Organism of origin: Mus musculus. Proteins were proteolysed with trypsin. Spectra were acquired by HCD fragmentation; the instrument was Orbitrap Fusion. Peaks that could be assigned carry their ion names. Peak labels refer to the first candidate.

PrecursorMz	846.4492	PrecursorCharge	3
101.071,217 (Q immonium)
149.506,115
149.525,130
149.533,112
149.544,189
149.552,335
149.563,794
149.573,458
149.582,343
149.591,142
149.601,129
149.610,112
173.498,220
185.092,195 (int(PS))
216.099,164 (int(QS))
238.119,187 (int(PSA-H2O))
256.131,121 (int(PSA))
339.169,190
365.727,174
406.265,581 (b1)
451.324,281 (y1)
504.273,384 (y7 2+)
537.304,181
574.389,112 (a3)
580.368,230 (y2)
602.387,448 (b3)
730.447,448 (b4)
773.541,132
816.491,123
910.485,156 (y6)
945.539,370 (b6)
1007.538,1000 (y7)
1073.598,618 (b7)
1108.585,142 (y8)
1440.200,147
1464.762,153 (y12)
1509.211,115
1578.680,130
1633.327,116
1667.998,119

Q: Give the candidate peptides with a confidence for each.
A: [+304.2071]-TPVQSQQPSATTPSGADEK[+304.2071]
Reliability: 0.99

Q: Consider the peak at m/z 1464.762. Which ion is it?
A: The ion observed at m/z 1464.762 is y12. It represents the last 12 residues (PSATTPSGADEK), charge 1+.

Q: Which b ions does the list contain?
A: b1, b3, b4, b6 and b7.

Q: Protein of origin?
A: 26S proteasome non-ATPase regulatory subunit 2 (Psmd2, Q8VDM4), residues 9 to 27.

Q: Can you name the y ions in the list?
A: y1, y2, y6, y7, y8 and y12.